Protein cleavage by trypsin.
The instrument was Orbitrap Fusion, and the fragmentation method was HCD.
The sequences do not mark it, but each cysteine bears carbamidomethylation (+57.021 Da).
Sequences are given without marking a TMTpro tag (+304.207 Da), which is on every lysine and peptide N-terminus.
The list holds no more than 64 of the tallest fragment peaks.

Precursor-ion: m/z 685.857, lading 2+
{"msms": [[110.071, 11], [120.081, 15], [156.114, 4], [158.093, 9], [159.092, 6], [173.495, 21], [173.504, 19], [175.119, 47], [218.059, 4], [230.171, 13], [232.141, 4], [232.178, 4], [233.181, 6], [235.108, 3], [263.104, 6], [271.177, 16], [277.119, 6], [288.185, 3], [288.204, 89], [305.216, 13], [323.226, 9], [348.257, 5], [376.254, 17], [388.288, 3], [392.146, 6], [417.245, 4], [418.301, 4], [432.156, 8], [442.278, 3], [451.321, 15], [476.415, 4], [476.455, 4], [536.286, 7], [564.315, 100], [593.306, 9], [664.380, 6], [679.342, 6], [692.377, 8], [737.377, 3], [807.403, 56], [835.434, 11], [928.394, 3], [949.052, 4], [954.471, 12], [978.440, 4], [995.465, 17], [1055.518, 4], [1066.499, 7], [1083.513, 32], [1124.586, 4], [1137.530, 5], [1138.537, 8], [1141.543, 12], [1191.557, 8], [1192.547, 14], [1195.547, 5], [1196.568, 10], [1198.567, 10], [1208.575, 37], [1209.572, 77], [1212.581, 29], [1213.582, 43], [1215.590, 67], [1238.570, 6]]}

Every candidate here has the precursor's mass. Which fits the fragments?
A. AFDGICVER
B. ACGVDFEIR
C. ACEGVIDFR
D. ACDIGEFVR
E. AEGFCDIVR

Answer: B
The b and y ions that match come to 3 for A, 14 for B, 5 for C, 5 for D and 3 for E.

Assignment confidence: 99%
Fragment matches: 120.081: F immonium, 158.093: y1-NH3, 175.119: y1, 218.059: int. CG, 235.108: int. DF-CO, 263.104: int. DF, 271.177: y2-NH3, 277.119: int. FE, 288.204: y2, 305.216: whole tag, 348.257: a1, 376.254: b1, 392.146: int. DFE, 417.245: y3, 432.156: int. CGVD, 536.286: b2, 564.315: y4, 593.306: b3, 664.380: a4, 679.342: y5, 692.377: b4, 807.403: b5, 835.434: y7, 954.471: b6, 978.440: y8-NH3, 995.465: y8, 1055.518: a7, 1083.513: b7